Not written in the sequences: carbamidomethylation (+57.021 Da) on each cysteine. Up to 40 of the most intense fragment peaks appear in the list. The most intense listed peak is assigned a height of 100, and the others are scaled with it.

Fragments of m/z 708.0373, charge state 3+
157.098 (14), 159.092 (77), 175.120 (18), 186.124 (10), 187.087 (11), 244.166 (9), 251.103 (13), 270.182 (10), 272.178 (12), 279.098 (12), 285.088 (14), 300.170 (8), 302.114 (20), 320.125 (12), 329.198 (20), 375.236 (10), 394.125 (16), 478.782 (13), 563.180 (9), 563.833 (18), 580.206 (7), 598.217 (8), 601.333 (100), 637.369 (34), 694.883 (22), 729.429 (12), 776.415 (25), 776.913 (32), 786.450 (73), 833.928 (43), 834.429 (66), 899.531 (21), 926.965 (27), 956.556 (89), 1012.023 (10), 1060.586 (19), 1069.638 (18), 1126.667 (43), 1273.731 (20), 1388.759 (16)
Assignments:
175.120 → y1 +R
375.236 → y3 +TV
601.333 → y5 +PE
729.429 → y6 +K
786.450 → y7 +G
899.531 → y8 +L
956.556 → y9 +G
478.782 → y9++
1069.638 → y10 +L
1126.667 → y11 +G
563.833 → y11++
1273.731 → y12 +F
637.369 → y12++
1388.759 → y13 +D
694.883 → y13++
776.415 → y14++ +Y
833.928 → y15++ +D
926.965 → y16++ +W
1012.023 → y18++ +GL
157.098 → b2 +VG
270.182 → b3 +L
186.124 → internal-GK
251.103 → internal-DY-CO
272.178 → internal-LW-CO
279.098 → internal-DY
300.170 → internal-LW
302.114 → internal-WD
320.125 → internal-DFG
394.125 → internal-DYD
580.206 → internal-WDYD
159.092 → immonium W
776.913 → y14++ 13C
834.429 → y15++ 13C
Ranked matches:
#1 VGLWDYDFGLGLGKPETVR: secure, 99%
Mass error: +0.3 ppm
Intensity explained: 91%
Backbone bonds with an ion: 16 of 18
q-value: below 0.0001
Observed mass: 2121.090 Da
Order not fixed by the main ion series: P15-E16, T17-V18

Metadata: The origin of the sample is Fusarium graminearum. Experimental condition: extract: stress granule-enriched fraction. The digest was prepared with trypsin. Instrument = Q Exactive.